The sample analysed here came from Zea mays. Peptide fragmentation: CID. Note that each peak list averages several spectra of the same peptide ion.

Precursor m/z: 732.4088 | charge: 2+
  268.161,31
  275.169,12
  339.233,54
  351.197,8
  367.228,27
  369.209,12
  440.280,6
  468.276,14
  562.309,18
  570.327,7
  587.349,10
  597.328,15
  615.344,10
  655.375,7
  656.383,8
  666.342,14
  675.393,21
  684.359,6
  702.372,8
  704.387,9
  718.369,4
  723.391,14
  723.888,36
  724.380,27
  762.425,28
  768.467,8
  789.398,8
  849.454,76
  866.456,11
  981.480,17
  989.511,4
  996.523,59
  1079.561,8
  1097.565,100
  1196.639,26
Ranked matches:
1. GPLVTFSSLSSIGAK	high
Modifications: none | Chemical formula: C66H110N16O21 | Calculated monoisotopic mass: 1462.8031 Da
Ions assigned:
- b3, 268.16
- y3, 275.17
- a4, 339.23
- b4, 367.23
- a5, 440.28
- b5, 468.28
- y6, 562.31
- a6, 587.35
- b6-H2O, 597.33
- b6, 615.34
- y7, 675.39
- b7-H2O, 684.36
- b7, 702.37
- prec-H2O++, 723.39
- prec-NH3++, 723.89
- prec-NH3++ 13C, 724.38
- y8, 762.43
- b8, 789.40
- y9, 849.45
- b10, 989.51
- y10, 996.52
- y11-H2O, 1079.56
- y11, 1097.57
- y12, 1196.64